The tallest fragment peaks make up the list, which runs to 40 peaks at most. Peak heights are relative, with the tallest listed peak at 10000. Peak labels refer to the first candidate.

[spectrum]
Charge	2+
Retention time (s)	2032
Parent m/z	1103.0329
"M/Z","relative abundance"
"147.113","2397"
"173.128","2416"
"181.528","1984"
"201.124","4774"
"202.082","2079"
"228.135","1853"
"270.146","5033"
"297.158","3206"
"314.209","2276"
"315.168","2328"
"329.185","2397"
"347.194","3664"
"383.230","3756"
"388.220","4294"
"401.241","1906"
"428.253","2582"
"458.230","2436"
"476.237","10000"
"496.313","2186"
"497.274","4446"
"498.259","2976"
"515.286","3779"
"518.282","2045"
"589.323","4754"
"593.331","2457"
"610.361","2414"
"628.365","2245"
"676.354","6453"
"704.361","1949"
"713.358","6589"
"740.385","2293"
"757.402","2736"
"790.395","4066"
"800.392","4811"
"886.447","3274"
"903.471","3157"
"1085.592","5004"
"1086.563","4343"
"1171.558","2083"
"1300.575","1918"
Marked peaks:
ion	m/z
y7	713.358
b3-H2O	270.146
y8	800.392
b2	201.124
y4	388.220
b4-H2O	383.230
int SIIN	428.253
a2	173.128
b6-H2O	610.361
y1	147.113
int SII	314.209
b6	628.365
b5-H2O	496.313
y11	1171.558
b4	401.241
Proposed sequence: ISSIINYNEGQWSPNNPSGK [85%]
PTMs: none
Chemical formula: C96H145N27O33
Precursor error: +0.7 ppm
Matched intensity: 37%
Protein's organism: Drosophila melanogaster
Order not shown by the fragments: I1-S2, S3-I4, I5-N6, Y7-E9, G10-W12, P14-N16, P17-G19

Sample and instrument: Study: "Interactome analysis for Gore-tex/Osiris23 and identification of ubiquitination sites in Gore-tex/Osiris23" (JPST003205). In terms of species, the sample is from Drosophila melanogaster. The sample: strain: Schneider 2 (S2) cells; material: cultured cells; medium: Sf-900II serum-free medium. The peptides come from proteins digested with trypsin.